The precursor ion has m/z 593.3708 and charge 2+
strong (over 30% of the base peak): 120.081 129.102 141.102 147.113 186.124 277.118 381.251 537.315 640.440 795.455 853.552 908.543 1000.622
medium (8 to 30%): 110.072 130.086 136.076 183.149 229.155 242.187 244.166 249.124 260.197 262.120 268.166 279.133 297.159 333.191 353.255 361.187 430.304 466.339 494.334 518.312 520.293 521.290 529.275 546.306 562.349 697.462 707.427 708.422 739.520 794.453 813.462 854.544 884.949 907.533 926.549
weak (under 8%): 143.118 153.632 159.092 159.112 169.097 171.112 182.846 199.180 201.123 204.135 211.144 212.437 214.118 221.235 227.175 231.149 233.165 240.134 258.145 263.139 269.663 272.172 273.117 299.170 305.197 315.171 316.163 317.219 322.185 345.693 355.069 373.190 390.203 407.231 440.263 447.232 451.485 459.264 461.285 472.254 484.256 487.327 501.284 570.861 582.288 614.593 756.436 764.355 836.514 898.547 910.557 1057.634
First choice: [Carbamidomethyl]-KFNVPIGLLK [0.75]; else K[Carbamidomethyl]FNVPIGLLK [0.15]
Source protein: Histone demethylase JHD2 (JHD2, P47156); Taxon: Saccharomyces cerevisiae
What each peak is (first sequence):
147.113	y1
260.197	y2
430.304	y4
640.440	y6
739.520	y7
853.552	y8
1000.622	y9
186.124	b1
333.191	b2
447.232	b3
546.306	b4
322.185	b5²⁺
756.436	b6
813.462	b7
407.231	b7²⁺
926.549	b8
129.102	y1-H2O
130.086	y1-NH3
242.187	y2-H2O
836.514	y8-NH3
316.163	b2-NH3
529.275	b4-NH3
795.455	b7-H2O
908.543	b8-H2O
305.197	a2
518.312	a4
898.547	a8
143.118	internal IG-CO
171.112	internal IG
183.149	internal PI-CO
199.180	internal LL-CO
211.144	internal PI
214.118	internal NV
227.175	internal LL
262.120	internal FN
268.166	internal PIG
361.187	internal FNV
381.251	internal PIGL
494.334	internal PIGLL
120.081	immonium F

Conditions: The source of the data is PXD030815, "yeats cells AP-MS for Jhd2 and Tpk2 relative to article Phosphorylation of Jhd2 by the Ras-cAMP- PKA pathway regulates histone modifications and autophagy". The sample material stems from Saccharomyces cerevisiae. Recorded for this sample: material: affinity-purified protein complexes from cell lysate; medium: YPD rich medium; time: grown to OD600 1.0; extract: anti-FLAG or IgG bead affinity purification, on-bead trypsin digest. Proteolysis was carried out with trypsin. Precursors were fragmented using HCD; instrument: Q Exactive HF.